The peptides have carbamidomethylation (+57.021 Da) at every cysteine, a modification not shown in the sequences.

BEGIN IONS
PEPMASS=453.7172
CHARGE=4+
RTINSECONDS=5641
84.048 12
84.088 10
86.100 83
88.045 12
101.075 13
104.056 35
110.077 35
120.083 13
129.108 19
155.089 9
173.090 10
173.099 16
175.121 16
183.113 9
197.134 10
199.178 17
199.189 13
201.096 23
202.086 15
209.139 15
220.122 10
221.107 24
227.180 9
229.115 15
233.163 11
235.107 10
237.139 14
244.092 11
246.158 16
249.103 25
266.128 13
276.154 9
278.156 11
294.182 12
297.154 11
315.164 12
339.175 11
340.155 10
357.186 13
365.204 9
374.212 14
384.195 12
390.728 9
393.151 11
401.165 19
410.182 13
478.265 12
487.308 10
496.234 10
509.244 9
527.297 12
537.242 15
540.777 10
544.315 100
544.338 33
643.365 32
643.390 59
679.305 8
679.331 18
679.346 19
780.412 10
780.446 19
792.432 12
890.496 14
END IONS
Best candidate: AEIDGDMGDQHVGLQAR - almost certain
Calculated mass: 1810.8268 Da
Mass error: +7.1 ppm
Share of listed intensity explained: 27%
Backbone bonds with an ion: 8 of 16
Source protein: Protein RecA (recA, P42445)
Neutral mass: 1810.840 Da
Order taken from the database: A1-M7, G8-Q10
Fragment assignments:
| m/z | ion |
|---|---|
| 173.090 | a2 |
| 175.121 | y1 |
| 246.158 | y2 |
| 357.186 | y3-NH3 |
| 374.212 | y3 |
| 390.728 | y7++ |
| 401.165 | int(IDGD) |
| 487.308 | y4 |
| 527.297 | y5-NH3 |
| 540.777 | y10++ |
| 544.315 | y5 |
| 643.390 | y6 |
| 780.446 | y7 |

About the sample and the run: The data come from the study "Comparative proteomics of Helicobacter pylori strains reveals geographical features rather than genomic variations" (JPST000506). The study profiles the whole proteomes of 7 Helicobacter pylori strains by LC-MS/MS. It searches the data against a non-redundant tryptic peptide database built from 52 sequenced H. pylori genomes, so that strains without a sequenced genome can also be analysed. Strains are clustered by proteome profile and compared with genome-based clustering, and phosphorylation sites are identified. Conditions of this sample: organism: Helicobacter pylori. Cleaved with trypsin.